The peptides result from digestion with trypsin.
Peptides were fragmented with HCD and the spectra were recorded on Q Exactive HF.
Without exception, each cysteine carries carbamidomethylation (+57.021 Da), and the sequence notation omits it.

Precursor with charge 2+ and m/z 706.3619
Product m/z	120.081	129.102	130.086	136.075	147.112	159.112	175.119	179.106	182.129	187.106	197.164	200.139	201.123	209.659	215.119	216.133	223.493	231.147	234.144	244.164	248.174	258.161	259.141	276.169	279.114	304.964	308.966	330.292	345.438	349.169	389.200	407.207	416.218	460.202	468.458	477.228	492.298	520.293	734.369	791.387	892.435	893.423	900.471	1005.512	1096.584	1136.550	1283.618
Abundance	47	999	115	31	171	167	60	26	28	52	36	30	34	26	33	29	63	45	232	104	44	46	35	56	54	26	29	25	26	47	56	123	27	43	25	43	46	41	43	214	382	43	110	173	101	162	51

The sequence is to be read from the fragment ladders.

Charge 2+ and m/z 706.3619 put the neutral mass of the precursor at 1410.709 Da.

y ladder as read from the C-terminus, with water plus a proton (19.018) as the base:
y1 147.112: +128.094 = K
y2 234.144: +87.032 = S
y3 349.169: +115.025 = D
y4 477.228: +128.059 = Q
y? 734.369: +257.141 = tentatively E + K, or R + T, order unknown
y? 791.387: +57.018 = G
y? 892.435: +101.048 = T
y? 1005.512: +113.077 = L/I
y? 1136.550: +131.038 = M
y? 1283.618: +147.068 = F
Intact peptide (MH+) less the final y ion: 128.10 = K

b series (read from the N-terminus; start 1.007, a proton):
b2 276.169: +275.162 = tentatively F + K, order unknown
b3 407.207: +131.038 = M
b4 520.293: +113.086 = L/I

Partial sequence: KFMLTG<257.141>QDSK. Any L could be I.

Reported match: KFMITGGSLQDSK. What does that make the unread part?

The gap of 257.141 is GSL, calculated 257.138.
The whole peptide comes to 1410.718 Da, against 1410.709 measured.

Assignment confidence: 99%
Labelled peaks: 120.08 (imm. F), 129.10 (y1-H2O), 130.09 (y1-NH3), 147.11 (y1), 201.12 (internal SL), 216.13 (y2-H2O), 234.14 (y2), 248.17 (a2), 258.16 (b2-H2O), 259.14 (b2-NH3), 276.17 (b2), 279.11 (internal FM), 349.17 (y3), 389.20 (b3-H2O), 407.21 (b3), 460.20 (y4-NH3), 477.23 (y4), 492.30 (a4), 520.29 (b4), 734.37 (y7), 791.39 (y8), 892.44 (y9), 1005.51 (y10), 1136.55 (y11), 1283.62 (y12)